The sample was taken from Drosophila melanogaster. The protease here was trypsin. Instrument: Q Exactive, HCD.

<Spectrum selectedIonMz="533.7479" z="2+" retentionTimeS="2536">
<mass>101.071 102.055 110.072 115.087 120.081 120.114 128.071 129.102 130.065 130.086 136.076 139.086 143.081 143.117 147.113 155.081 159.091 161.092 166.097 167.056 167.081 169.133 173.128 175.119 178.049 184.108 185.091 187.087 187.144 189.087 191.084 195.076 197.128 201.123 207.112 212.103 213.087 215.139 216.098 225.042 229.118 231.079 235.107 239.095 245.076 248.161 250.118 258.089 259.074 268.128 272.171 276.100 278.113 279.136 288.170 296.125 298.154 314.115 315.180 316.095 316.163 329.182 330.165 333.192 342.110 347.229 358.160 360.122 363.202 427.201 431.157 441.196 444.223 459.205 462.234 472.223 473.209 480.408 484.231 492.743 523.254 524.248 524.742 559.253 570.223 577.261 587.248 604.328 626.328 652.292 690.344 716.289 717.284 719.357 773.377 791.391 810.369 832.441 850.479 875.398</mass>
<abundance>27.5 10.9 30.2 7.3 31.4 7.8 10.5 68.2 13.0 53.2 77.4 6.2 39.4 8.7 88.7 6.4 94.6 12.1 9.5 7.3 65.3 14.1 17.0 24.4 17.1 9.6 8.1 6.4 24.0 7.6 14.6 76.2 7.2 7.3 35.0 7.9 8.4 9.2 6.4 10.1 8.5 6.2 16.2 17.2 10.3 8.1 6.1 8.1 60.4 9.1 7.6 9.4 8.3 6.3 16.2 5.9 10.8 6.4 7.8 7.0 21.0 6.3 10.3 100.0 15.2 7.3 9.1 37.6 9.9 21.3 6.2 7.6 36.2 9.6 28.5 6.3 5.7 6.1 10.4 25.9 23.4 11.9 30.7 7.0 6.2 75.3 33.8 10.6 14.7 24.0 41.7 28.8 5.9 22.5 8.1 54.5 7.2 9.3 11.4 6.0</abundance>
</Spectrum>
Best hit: QM(ox)TLDEWK
Assignment confidence: 0.99
Next best: none
Calculated mass: 1065.4801 Da
Precursor error: +1.1 ppm
Explained intensity: 52%
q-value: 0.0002
Neutral mass: 1065.481 Da
Residues whose order the peaks leave open: Q1-M2
Explained peaks: 101.071 = a1; 102.055 = E immonium; 129.102 = y1-H2O; 130.086 = y1-NH3; 147.113 = y1; 159.091 = W immonium; 187.144 = int. TL-CO; 197.128 = int. TL-H2O; 201.123 = int. LD-CO; 212.103 = b2-CH4SO; 215.139 = int. TL; 229.118 = int. LD; 245.076 = int. DE; 258.089 = b2-H2O; 259.074 = b2-NH3; 276.100 = b2; 315.180 = y2-H2O; 316.163 = y2-NH3; 330.165 = int. TLD; 333.192 = y2; 358.160 = int. LDE; 360.122 = b3-NH3; 431.157 = int. DEW; 444.223 = y3-H2O; 459.205 = int. TLDE; 462.234 = y3; 472.223 = b4-H2O; 473.209 = b4-NH3; 524.742 = precursor-H2O^2; 559.253 = y4-H2O; 577.261 = y4; 587.248 = b5-H2O; 690.344 = y5; 716.289 = b6-H2O; 773.377 = y6-H2O; 791.391 = y6